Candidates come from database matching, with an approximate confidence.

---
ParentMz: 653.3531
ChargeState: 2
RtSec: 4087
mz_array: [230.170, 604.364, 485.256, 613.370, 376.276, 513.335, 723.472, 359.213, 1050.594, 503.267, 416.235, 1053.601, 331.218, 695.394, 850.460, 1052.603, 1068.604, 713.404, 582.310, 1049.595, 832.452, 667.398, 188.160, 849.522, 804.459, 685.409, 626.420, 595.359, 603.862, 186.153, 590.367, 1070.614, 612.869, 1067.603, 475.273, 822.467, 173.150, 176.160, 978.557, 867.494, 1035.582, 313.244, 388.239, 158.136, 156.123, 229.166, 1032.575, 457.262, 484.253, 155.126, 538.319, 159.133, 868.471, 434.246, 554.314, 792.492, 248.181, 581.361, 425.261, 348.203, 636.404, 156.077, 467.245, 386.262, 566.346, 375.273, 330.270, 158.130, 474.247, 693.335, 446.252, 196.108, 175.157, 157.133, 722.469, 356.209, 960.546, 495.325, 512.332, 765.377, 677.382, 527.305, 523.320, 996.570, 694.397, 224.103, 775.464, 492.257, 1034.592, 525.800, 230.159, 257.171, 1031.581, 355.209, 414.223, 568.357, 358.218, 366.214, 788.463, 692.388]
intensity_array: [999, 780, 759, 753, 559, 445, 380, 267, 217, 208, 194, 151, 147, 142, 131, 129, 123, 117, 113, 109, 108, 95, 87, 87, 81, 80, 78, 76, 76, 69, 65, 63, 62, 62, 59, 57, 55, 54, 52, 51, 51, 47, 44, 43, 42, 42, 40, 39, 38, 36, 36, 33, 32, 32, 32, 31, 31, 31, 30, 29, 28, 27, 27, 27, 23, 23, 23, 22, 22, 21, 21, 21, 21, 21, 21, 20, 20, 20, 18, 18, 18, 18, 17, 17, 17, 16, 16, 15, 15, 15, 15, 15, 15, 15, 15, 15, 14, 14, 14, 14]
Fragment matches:
376.276 y1
513.335 y2
626.420 y3
723.472 y4
474.247 y6++
359.213 b1
416.235 b2
495.325 y2-H2O
792.492 y5-H3PO4
849.522 y6-H3PO4
425.261 y6-H3PO4++
485.256 b3-H3PO4
582.310 b4-H3PO4
695.394 b5-H3PO4
832.452 b6-H3PO4
331.218 a1
388.239 a2
604.364 precursor-H3PO4++
348.203 int(PLH)
230.170 tag ion
Possible identities:
1. [+229.1629]-EGS[+79.9663]PLHK[+229.1629] (confidence 99%)
Mods: a TMT 6/10/11-plex tag on the N-terminus, phosphorylation on S3 and a TMT 6/10/11-plex tag on K7
Calculated mass: 1304.6895 Da
Intensity explained: 54%
Cleavages seen: 6 of 6
Measured neutral mass: 1304.692 Da
Order taken from the database: none

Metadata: Derived from Mus musculus. Neurons lysed in SDS buffer with phosphatase inhibitors, lyophilized, trypsin digested, TMT10plex labelled, pooled, phosphopeptide enriched, fractionated by hydrophilic ion chromatography, analysed by nano LC-MS/MS on a Q Exactive. Experimental condition: material: cultured cortical neurons; time: 14-15 days in vitro; medium: Basal Medium Eagle with B-27, FBS, glucose, L-glutamine; extract: phosphopeptide enrichment; mixed conditions: control vector (channels 126-128C) and Slk knockdown shRNA (channels 129N-131). Digestion was done with trypsin. Fragmentation: HCD; instrument: Q Exactive.